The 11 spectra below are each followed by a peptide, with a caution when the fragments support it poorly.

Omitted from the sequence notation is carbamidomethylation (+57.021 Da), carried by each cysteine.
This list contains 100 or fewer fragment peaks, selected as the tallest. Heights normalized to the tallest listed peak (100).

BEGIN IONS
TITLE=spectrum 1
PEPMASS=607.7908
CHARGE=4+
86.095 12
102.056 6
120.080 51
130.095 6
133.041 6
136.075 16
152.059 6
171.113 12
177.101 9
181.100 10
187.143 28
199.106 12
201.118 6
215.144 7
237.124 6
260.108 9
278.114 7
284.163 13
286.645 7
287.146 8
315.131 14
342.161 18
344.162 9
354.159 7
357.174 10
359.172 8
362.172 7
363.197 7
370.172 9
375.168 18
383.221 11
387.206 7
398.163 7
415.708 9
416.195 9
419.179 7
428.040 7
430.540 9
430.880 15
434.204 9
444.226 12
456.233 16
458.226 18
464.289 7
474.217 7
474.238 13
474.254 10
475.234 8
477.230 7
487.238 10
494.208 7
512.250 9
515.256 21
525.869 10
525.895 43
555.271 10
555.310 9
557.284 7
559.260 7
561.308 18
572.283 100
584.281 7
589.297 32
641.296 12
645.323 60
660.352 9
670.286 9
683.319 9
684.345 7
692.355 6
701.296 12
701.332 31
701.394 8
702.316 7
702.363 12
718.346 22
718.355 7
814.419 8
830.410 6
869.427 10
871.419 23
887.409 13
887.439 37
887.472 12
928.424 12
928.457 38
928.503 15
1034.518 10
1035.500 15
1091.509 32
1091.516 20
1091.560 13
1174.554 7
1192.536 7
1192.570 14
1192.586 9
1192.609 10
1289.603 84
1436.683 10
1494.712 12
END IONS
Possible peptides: unidentified
Precursor neutral mass: 2427.134 Da

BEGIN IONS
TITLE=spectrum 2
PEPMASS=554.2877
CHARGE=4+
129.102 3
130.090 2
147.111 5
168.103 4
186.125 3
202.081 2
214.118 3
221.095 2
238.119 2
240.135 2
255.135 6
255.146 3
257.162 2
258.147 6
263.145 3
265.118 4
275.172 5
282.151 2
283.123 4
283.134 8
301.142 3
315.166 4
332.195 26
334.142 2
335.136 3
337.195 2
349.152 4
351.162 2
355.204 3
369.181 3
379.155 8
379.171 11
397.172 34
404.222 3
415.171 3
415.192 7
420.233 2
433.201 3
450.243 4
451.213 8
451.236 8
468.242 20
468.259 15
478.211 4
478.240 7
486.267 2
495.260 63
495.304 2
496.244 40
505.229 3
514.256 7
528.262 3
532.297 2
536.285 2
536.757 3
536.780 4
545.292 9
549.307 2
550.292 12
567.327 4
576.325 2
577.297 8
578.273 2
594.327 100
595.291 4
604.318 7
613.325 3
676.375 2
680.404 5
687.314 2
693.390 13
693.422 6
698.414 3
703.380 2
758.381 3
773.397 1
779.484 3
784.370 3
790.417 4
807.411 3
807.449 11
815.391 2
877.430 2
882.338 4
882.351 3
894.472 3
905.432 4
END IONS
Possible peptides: {"NAVPTQS(ph)ILTITSNVVYGQK picked at isotope +1": "50%", "NAVPTQSILT(ph)ITSNVVYGQK picked at isotope +1": "20%", "NAVPT(ph)QSILTITSNVVYGQK picked at isotope +1": "15%"}
Positional isomers that this scan does not fully resolve.
Precursor neutral mass: 2213.122 Da (M+1 peak)
Matched peaks, assuming the first: 129.10 y1-H2O, 147.11 y1, 186.13 NV-CO internal, 202.08 SN internal, 214.12 NV internal, 221.10 YG internal, 257.16 a3, 258.15 y2-NH3, 275.17 y2, 315.17 y3-NH3, 332.20 y3, 349.15 YGQ internal, 404.22 y7^2, 495.26 y4, 577.30 y5-NH3, 594.33 y5, 676.38 y6-NH3, 693.39 y6, 790.42 y7-NH3, 807.45 y7, 877.43 y8-NH3, 894.47 y8

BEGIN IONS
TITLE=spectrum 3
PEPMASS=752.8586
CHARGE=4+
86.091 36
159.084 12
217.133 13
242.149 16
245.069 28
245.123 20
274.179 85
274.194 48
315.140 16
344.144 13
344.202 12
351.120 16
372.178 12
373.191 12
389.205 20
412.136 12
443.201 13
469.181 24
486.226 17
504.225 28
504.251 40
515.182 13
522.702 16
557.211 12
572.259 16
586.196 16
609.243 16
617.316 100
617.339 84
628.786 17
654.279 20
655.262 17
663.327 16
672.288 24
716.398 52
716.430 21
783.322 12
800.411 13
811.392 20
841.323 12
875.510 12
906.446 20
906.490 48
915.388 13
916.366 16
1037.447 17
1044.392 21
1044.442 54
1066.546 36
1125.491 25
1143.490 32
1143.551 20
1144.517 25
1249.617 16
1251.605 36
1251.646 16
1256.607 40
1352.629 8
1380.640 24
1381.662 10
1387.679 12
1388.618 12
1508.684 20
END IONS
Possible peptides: {"QGDQGWQDEVLMIQEGQCW(kyn)VIDDVR": "40%"}
Precursor neutral mass: 3007.405 Da
Matched peaks: 274.19 y2, 344.20 VLM internal, 373.19 MIQ internal, 486.23 y4-H2O, 504.25 y4, 617.32 y5, 654.28 b6-H2O, 655.26 b6-NH3, 672.29 b6, 716.40 y6, 783.32 b7-NH3, 811.39 y13^2, 906.49 y7, 1044.39 b9, 1143.49 b10, 1251.61 y10, 1380.64 y11, 1508.68 y12

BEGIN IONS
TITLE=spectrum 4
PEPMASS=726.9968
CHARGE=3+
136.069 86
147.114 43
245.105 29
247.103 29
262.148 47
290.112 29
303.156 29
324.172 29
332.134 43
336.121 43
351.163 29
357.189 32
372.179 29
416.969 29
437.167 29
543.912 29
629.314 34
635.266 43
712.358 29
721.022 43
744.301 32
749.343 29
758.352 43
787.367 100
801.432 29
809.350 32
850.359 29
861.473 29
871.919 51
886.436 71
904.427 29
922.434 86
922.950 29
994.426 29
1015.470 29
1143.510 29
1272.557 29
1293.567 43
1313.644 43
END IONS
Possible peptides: {"DGYTFVSHQ(deam)QEVGTGYFDK": "50%", "DGYTFVSHQQ(deam)EVGTGYFDK": "35%"}
Positional isomers that this scan does not fully resolve.
Precursor neutral mass: 2177.969 Da
Matched peaks, assuming the first: 147.11 y1, 324.17 VSH internal, 336.12 b3, 437.17 b4, 787.37 y7, 871.92 y15^2, 886.44 y8, 922.43 y16^2, 1015.47 y9, 1272.56 y11, 1293.57 b11

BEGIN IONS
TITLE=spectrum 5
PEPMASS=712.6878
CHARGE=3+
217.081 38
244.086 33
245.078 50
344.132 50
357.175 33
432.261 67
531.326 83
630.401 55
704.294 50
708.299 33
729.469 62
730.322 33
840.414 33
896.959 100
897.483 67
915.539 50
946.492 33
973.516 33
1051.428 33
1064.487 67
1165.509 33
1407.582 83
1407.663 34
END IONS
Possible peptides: {"DEVNELAEELGADVVVIGSR and a sodium ion in place of a proton (+21.982 Da), position not fixed by the fragments": "40%"}
Precursor neutral mass: 2135.042 Da
Matched peaks: 217.08 a2, 245.08 b2, 432.26 y4, 531.33 y5, 630.40 y6, 704.29 b6-H2O, 729.47 y7, 896.96 y17^2, 915.54 y9, 946.49 y18^2, 1051.43 b9, 1407.58 b13

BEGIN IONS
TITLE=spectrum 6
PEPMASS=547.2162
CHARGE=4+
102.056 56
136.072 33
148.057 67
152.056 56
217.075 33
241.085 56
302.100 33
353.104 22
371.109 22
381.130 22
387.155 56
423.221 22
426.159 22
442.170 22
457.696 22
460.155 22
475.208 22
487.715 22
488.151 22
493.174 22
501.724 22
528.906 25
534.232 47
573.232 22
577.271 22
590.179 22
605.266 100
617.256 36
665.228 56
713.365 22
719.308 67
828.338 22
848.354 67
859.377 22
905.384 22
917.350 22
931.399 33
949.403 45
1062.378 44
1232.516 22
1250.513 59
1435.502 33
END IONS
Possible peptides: {"RDDFANETADDAEAGDSEEE": "90%"}
Mods: none
Precursor neutral mass: 2184.836 Da
Cleavage: one end was not made by the enzyme
Residues the ladder does not order: R1-D3, A9-D11, A12-A14, G15-D16, S17-E20
Matched peaks: 102.06 imm E, 302.10 ADD internal, 387.16 b3, 475.21 b8^2, 493.17 y4, 501.72 b9-H2O^2, 534.23 b4, 577.27 a5, 605.27 b5, 665.23 y6, 719.31 b6, 848.35 b7, 931.40 b8-H2O, 949.40 b8, 1250.51 b11

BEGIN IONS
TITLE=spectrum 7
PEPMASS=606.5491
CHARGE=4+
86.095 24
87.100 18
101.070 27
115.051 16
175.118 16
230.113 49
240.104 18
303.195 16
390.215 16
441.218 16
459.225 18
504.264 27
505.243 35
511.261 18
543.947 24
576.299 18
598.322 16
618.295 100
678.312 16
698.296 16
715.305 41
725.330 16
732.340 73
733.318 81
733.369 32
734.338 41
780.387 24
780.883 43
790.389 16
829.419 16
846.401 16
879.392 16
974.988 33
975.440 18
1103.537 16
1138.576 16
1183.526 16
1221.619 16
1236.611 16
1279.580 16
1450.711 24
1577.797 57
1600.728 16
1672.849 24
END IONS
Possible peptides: {"TQTQLQQQHLENQIN(deam)NNSQR": "70%", "TQTQLQQQHLEN(deam)QINNNSQR": "5%", "TQTQLQQQHLENQINNN(deam)SQR": "5%"}
Positional isomers that this scan does not fully resolve.
Precursor neutral mass: 2422.167 Da
Matched peaks, assuming the first: 86.10 imm L/I, 101.07 imm Q, 175.12 y1, 230.11 b2, 390.22 y3, 459.23 b4, 618.30 y5, 715.31 y6-H2O, 733.32 y6, 734.34 y12^2, 780.39 b13-H2O^2, 780.88 b13-NH3^2, 846.40 y7, 1577.80 b13, 1672.85 b14-H2O

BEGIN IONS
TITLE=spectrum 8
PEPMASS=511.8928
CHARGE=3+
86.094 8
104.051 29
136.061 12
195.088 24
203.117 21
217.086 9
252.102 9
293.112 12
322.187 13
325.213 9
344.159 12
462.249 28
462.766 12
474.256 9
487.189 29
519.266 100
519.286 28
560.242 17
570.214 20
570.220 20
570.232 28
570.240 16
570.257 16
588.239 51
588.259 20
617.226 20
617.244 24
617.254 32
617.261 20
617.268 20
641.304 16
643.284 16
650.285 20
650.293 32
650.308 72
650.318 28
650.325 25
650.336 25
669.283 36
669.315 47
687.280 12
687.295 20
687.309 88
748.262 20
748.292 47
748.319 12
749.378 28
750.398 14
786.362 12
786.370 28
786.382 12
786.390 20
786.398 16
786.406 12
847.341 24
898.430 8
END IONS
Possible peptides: {"HGYETVVMGAS(ph)FR": "99%"}
Mods: phosphorylation on S11
Precursor neutral mass: 1532.657 Da
Cleavage: one end was not made by the enzyme
Residues the ladder does not order: H1-G2, Y3-E4, G9-S11, F12-R13
Matched peaks: 104.05 imm M, 195.09 b2, 293.11 YE internal, 322.19 y2, 344.16 b6^2, 462.25 y4-H3PO4, 487.19 b4, 519.27 y5-H3PO4, 560.24 a5, 570.23 b5-H2O, 588.24 b5, 617.24 y5, 650.31 y6-H3PO4, 687.31 b6, 748.29 y6, 749.38 y7-H3PO4, 786.38 b7, 847.34 y7

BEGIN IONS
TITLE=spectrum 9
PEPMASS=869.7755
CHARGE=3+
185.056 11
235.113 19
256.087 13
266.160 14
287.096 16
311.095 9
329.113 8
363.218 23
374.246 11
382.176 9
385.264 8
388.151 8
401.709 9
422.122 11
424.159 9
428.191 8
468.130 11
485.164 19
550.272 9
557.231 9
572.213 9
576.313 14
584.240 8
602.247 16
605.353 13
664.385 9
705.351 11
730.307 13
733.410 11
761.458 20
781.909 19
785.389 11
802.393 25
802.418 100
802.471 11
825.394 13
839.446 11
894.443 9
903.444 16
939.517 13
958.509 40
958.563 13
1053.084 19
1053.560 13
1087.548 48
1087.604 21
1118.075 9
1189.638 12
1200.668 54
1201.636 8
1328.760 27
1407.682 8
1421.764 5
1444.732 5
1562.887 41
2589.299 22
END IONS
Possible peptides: {"NN(deam)GSEVQSLDPHKIEGVPESNISR": "45%", "N(deam)NGSEVQSLDPHKIEGVPESNISR": "35%", "NNGSEVQ(deam)SLDPHKIEGVPESNISR": "5%"}
Positional isomers that this scan does not fully resolve.
Precursor neutral mass: 2606.305 Da
Matched peaks, assuming the first: 287.10 b3, 363.22 PHK internal, 401.71 y7^2, 485.16 b5-H2O, 576.31 y5, 584.24 b6-H2O, 602.25 b6, 705.35 y6, 730.31 b7, 733.41 y13^2, 781.91 y14^2, 785.39 y7-NH3, 802.39 y7, 825.39 b15^2, 839.45 y15^2, 894.44 b17-H2O^2, 903.44 b17^2, 958.51 y9, 1087.55 y10, 1407.68 b13

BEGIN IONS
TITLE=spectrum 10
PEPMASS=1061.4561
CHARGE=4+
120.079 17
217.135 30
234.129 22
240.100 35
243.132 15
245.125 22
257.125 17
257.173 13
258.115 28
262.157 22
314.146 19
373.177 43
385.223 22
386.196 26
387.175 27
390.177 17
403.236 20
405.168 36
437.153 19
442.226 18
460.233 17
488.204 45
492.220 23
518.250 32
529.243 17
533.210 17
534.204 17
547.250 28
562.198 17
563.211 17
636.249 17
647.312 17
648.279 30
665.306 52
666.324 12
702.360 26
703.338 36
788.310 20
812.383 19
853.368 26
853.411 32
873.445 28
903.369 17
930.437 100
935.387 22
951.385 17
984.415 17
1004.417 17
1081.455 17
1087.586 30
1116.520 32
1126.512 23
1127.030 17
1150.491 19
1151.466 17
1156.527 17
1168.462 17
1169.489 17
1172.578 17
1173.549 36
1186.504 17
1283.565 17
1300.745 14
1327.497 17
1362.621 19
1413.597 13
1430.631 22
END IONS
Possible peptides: {"NFQQFFGDDSPFCQEGSPFQSSPFCQGGQGGNGGGQQQK picked at isotope +1": "45%", "NFQQFFGDDSPFCQEGSPFQSSPFCQGGQ(deam)GGNGGGQQQK": "10%"}
A deamidated peptide is hard to tell from a heavier isotope of the unmodified one.
Precursor neutral mass: 4241.795 Da (M+1 peak)
Matched peaks, assuming the first: 120.08 imm F, 314.15 GQQ internal, 385.22 y3-H2O, 386.20 y3-NH3, 390.18 b3, 403.24 y3, 547.25 PFQSS internal, 648.28 b5-NH3, 665.31 b5, 702.36 y7, 812.38 b6, 930.44 y10, 984.42 b8, 1081.46 b9-H2O, 1168.46 b10-H2O, 1283.57 y14-NH3, 1413.60 b12-NH3

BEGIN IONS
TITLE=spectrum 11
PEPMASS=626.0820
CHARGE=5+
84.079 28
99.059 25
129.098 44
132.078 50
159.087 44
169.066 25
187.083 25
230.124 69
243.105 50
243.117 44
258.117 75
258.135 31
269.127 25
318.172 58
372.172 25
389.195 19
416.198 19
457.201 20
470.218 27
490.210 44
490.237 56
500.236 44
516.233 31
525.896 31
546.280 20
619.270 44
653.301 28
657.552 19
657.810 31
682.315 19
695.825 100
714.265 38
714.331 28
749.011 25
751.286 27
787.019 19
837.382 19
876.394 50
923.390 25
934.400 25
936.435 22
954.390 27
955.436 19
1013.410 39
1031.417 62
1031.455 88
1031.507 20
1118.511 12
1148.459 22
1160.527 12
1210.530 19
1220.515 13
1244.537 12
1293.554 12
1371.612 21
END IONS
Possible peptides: {"AWNQPGNNGQDRDPWGSSKPGGNSEGN(deam)GNK": "65%", "AWNQPGNNGQDRDPWGSSKPGGNSEGNGN(deam)K": "20%"}
Positional isomers that this scan does not fully resolve.
Precursor neutral mass: 3125.374 Da
Matched peaks, assuming the first: 269.13 PGN internal, 318.17 y3, 372.17 b3, 416.20 y13^3, 490.24 y5, 500.24 b4, 516.23 y11^2, 619.27 y6, 695.83 y15^2, 749.01 y22^3, 787.02 y23^3, 837.38 y17^2, 876.39 y26^3, 934.40 y10, 1031.46 y11

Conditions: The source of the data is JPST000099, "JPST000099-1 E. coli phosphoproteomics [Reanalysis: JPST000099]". Species sampled: Escherichia coli. Proteins were subjected to digestion with trypsin. Spectrometer: TripleTOF 5600.